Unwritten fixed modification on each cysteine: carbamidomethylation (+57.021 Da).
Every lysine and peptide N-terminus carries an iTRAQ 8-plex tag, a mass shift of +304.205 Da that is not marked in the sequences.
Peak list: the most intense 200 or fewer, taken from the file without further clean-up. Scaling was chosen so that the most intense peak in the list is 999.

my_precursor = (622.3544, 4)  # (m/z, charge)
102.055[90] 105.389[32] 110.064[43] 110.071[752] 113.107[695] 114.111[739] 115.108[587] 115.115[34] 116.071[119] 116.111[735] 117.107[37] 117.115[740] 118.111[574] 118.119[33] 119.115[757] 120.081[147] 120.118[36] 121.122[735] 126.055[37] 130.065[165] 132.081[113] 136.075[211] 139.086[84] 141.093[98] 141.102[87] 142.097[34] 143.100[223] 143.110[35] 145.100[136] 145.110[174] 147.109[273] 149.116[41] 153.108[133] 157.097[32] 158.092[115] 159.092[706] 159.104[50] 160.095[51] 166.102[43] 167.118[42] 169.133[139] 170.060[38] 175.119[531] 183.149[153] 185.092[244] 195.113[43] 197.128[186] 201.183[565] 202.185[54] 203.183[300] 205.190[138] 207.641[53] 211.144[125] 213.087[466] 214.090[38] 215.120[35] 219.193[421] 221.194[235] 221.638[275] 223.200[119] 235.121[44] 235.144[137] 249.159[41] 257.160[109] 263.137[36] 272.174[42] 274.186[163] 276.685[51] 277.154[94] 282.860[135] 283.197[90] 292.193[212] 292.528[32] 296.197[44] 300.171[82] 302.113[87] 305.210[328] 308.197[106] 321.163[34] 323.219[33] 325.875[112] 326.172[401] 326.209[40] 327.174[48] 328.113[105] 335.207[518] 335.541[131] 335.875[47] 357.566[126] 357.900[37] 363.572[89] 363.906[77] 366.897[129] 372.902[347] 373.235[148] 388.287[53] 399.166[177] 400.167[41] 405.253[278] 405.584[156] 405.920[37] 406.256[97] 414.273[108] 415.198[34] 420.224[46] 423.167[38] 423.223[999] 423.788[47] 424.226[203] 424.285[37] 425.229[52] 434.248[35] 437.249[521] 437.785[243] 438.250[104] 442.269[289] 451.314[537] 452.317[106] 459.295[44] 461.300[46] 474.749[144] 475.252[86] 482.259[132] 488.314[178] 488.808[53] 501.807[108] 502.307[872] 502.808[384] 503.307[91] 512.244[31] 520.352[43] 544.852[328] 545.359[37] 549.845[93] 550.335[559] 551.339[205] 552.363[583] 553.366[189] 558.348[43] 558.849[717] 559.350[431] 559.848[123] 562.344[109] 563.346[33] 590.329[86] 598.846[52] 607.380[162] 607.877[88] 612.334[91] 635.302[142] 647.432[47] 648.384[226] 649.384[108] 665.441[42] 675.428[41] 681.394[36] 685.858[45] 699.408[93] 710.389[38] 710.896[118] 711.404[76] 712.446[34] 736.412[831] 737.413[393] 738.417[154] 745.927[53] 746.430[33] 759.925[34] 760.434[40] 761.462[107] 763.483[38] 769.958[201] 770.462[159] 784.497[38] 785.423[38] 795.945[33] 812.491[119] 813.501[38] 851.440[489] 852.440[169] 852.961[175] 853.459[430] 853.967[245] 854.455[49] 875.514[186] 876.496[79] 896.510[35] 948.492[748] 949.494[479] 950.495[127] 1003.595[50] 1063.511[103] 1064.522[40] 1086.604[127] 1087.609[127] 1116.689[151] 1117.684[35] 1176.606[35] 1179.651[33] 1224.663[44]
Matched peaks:
y1+: 175.12
y2+: 274.19
y3+: 437.25
y4+: 550.34
y5+: 736.41
y6+: 851.44
y7+: 948.49
y7++: 474.75
y8+: 1063.51
y9+: 1176.61
y11++: 685.86
b1+: 442.27
b1++: 221.64
b2++: 437.79
b2+++: 292.19
b3+: 1003.60
b3++: 502.31
b3+++: 335.21
b4+: 1116.69
b4++: 558.85
b4+++: 372.90
b5++: 607.38
b5+++: 405.25
b7++: 712.45
b8++: 769.96
y1-NH3+: 158.09
y2-NH3+: 257.16
y3-NH3+: 420.22
b4-H2O++: 549.85
a1+: 414.27
internal PP-CO: 167.12
internal LP-CO: 183.15
internal DP-CO: 185.09
internal PP: 195.11
internal LP: 211.14
internal DP: 213.09
internal YV-CO: 235.14
internal LY-CO: 249.16
internal YV: 263.14
internal WL-CO: 272.17
internal LY: 277.15
internal WL: 300.17
internal DW: 302.11
internal LPP: 308.20
internal PLD: 326.17
internal DPD: 328.11
internal PDW: 399.17
internal DWL: 415.20
internal PPLD: 423.22
internal PDWL: 512.24
internal KE: 562.34
internal PPLDPD: 635.30
internal KEL: 675.43
immonium E: 102.06
immonium H: 110.07
immonium Y: 136.08
immonium W: 159.09
intact tag: 305.21
reporter ion: 113.11
reporter ion: 114.11
reporter ion: 115.11
reporter ion: 115.12
reporter ion: 116.11
reporter ion: 117.11
reporter ion: 117.12
reporter ion: 118.11
reporter ion: 118.12
reporter ion: 119.12
reporter ion: 120.12
reporter ion: 121.12
immonium W 13C: 160.10
internal DP 13C: 214.09
b2+++ 13C: 292.53
internal PLD 13C: 327.17
b3+++ 13C: 335.54
b3+++ 13C2: 335.88
b4+++ 13C: 373.24
internal PDW 13C: 400.17
b5+++ 13C: 405.58
b5+++ 13C2: 405.92
internal PPLD 13C: 424.23
internal PPLD 13C2: 425.23
y3+ 13C: 438.25
y7++ 13C: 475.25
b3++ 13C: 502.81
b3++ 13C2: 503.31
y4+ 13C: 551.34
b4++ 13C: 559.35
b4++ 13C2: 559.85
internal KE 13C: 563.35
b5++ 13C: 607.88
y5+ 13C: 737.41
y5+ 13C2: 738.42
b8++ 13C: 770.46
y6+ 13C: 852.44
y7+ 13C: 949.49
y7+ 13C2: 950.50
y8+ 13C: 1064.52
b4+ 13C: 1117.68
Sequence: HKELPPLDPDWLYVR
Est. probability: 0.99
Mods: only the fixed ones
Molecular formula: C103[13C]14H180N28[15N]2O29
Error: -2.3 ppm

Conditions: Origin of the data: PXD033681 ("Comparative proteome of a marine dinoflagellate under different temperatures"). In terms of species, the sample is from Prorocentrum donghaiense. Sample details: material: cells; medium: K medium in filtered seawater (30 psu); itraq mix: 19, 22, 25 and 28 °C, two biological replicates each. Digestion was done with trypsin. MS/MS on Q Exactive, fragmentation by HCD.